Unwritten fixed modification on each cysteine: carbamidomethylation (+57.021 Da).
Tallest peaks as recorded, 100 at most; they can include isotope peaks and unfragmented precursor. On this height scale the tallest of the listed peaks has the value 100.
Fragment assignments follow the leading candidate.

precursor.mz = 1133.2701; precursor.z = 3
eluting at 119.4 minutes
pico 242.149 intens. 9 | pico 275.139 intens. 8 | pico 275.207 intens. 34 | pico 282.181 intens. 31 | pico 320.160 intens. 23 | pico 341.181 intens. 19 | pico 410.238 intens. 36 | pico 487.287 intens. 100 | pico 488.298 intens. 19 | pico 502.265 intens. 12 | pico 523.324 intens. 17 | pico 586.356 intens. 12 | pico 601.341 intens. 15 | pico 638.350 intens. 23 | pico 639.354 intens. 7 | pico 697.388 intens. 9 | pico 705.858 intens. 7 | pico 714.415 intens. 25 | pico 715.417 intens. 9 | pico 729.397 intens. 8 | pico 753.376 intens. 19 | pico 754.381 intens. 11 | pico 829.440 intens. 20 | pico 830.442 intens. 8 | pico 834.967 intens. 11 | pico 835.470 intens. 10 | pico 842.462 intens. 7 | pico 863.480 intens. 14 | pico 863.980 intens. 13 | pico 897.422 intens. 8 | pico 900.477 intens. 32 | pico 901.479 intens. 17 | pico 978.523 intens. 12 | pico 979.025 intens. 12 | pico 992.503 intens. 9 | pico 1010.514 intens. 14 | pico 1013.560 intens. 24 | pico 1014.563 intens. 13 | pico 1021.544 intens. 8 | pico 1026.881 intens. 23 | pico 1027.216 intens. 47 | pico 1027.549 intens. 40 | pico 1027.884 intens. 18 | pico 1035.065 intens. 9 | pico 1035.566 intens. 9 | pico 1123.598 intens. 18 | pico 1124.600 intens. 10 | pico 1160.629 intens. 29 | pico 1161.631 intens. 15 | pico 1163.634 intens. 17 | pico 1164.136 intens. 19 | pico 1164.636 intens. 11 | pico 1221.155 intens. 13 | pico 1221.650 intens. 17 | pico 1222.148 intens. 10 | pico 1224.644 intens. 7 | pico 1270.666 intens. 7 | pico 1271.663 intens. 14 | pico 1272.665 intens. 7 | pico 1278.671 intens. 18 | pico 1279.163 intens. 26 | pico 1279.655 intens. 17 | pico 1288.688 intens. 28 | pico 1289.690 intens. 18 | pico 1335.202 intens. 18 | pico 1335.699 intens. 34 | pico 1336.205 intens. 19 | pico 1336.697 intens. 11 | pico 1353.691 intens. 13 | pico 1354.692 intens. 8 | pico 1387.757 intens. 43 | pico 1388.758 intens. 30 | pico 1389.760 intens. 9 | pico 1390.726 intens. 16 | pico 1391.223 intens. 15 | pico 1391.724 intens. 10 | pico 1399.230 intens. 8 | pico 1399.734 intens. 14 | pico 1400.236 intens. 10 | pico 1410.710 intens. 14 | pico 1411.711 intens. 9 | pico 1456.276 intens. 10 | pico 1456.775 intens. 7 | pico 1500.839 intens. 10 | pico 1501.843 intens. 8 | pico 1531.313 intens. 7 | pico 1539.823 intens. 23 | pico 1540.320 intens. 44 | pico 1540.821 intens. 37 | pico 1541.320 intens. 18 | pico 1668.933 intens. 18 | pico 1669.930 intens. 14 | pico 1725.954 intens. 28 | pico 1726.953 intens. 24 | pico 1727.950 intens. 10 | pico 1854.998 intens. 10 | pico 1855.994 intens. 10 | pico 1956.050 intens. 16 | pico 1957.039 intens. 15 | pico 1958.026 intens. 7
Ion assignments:
- 242.149: internal LQ
- 275.207: y2
- 282.181: internal PAL
- 320.160: b3
- 341.181: internal PDK
- 410.238: internal PALQ
- 487.287: y4
- 523.324: internal PALQL
- 586.356: y5
- 638.350: internal PALQLD
- 639.354: internal PALQLD iso1
- 697.388: y6-NH3
- 714.415: y6
- 715.417: y6 iso1
- 729.397: b7
- 829.440: y7
- 830.442: y7 iso1
- 834.967: y15++
- 835.470: y15++ iso1
- 863.480: y16++
- 863.980: y16++ iso1
- 900.477: y8
- 901.479: y8 iso1
- 978.523: y18++
- 979.025: y18++ iso1
- 1013.560: y9
- 1014.563: y9 iso1
- 1026.881: y29+++
- 1027.216: y29+++ iso1
- 1027.549: y29+++ iso2
- 1027.884: y29+++ iso3
- 1035.065: y19++
- 1035.566: y19++ iso1
- 1160.629: y10
- 1161.631: y10 iso1
- 1163.634: y22++
- 1164.136: y22++ iso1
- 1164.636: y22++ iso2
- 1221.155: y23++
- 1221.650: y23++ iso1
- 1222.148: y23++ iso2
- 1270.666: y11-H2O
- 1271.663: y11-NH3
- 1272.665: y11-NH3 iso1
- 1278.671: y24++
- 1279.163: y24++ iso1
- 1279.655: y24++ iso2
- 1288.688: y11
- 1289.690: y11 iso1
- 1335.202: y25++
- 1335.699: y25++ iso1
- 1336.205: y25++ iso2
- 1336.697: y25++ iso3
- 1387.757: y12
- 1388.758: y12 iso1
- 1389.760: y12 iso2
- 1390.726: y26-NH3++
- 1391.223: y26-NH3++ iso1
- 1391.724: y26-NH3++ iso2
- 1399.230: y26++
- 1399.734: y26++ iso1
- 1400.236: y26++ iso2
- 1500.839: y13
- 1501.843: y13 iso1
- 1531.313: y29-NH3++
- 1539.823: y29++
- 1540.320: y29++ iso1
- 1540.821: y29++ iso2
- 1541.320: y29++ iso3
- 1668.933: y15
- 1669.930: y15 iso1
- 1725.954: y16
- 1726.953: y16 iso1
- 1727.950: y16 iso2
- 1854.998: y17
- 1855.994: y17 iso1
- 1956.050: y18
- 1957.039: y18 iso1
- 1958.026: y18 iso2
Best candidate: GYVPALQLDDGSLLTEGPAIVQFLADQVPDKK, near certain
Mods: none | Share of listed intensity explained: 86% | Backbone bonds with an ion: 22 of 31 | Source protein: Glutathione S-transferase (gst, Q1CZB6) | Order not shown by the fragments: G1-V3, P4-L6, G11-L13, P18-A19, P29-D30

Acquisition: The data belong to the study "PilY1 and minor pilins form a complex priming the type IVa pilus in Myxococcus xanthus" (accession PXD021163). Sample organism: Myxococcus xanthus DK 1622. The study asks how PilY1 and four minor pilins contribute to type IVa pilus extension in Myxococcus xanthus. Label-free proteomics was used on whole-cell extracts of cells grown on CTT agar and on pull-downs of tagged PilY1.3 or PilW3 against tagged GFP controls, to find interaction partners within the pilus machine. Conditions of this sample: strain: DK1622 derivative. Proteolysis was carried out with trypsin. Data were collected on Q Exactive.